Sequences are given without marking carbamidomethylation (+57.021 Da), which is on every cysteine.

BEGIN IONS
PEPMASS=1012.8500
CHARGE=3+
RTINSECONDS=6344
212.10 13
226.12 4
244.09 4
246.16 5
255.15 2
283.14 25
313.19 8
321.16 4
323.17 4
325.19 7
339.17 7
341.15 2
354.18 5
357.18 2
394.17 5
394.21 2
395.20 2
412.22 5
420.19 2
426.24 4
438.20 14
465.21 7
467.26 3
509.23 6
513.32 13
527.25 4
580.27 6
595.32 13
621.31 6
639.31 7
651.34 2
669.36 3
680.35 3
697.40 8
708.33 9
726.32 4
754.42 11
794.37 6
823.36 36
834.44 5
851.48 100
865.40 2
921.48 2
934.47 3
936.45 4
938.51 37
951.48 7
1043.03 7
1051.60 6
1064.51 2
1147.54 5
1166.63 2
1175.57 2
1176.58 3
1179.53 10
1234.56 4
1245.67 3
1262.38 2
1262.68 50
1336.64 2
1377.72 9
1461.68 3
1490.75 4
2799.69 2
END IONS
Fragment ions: y9 (851.48), y13 (1262.68), y10 (938.51), QPG internal (283.14), PPQD internal (438.20), b6 (595.32), y5 (513.32), PN internal (212.10), y8 (754.42), y14 (1377.72), b3 (313.19), y7 (697.40), SPGP internal (339.17), y21(2+) (1043.03), PNL internal (325.19), y11 (1051.60), PPQDAA internal (580.27), PPQDA internal (509.23), PNLS internal (412.22), y9-NH3 (834.44), y2 (246.16), QD internal (244.09), y9(2+) (426.24), PPQ internal (323.17), QP internal (226.12), b5 (467.26), y13-NH3 (1245.67), y14-H2O(2+) (680.35), b10-NH3 (934.47), PQD internal (341.15), PGTT internal (357.18), y10-NH3 (921.48)
Hits: {"ALQPGQPGTTPPQDAAQDPNLSPGPSPAVAR isolated at M+1": 0.90}
PTMs: none; Monoisotopic mass: 3034.5108 Da; Intensity explained: 71%; Taxon: Homo sapiens; Neutral mass: 3035.528 Da (M+1 peak); Residues whose order the peaks leave open: A1-Q3, P4-G5, P7-T10, P11-Q17, P19-N20, P25-S26, P27-V29, A30-R31

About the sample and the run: The sample comes from Homo sapiens. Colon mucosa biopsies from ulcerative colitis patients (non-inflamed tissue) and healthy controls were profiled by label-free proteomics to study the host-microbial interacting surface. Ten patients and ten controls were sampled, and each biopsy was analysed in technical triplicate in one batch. Recorded for this sample: material: colon mucosa biopsy (sigmoid); clinical group: ulcerative colitis (non-inflamed tissue); method: nanoLC C18, Q Exactive Plus, positive DDA, label-free. Digestion was done with trypsin. Fragmentation used: HCD.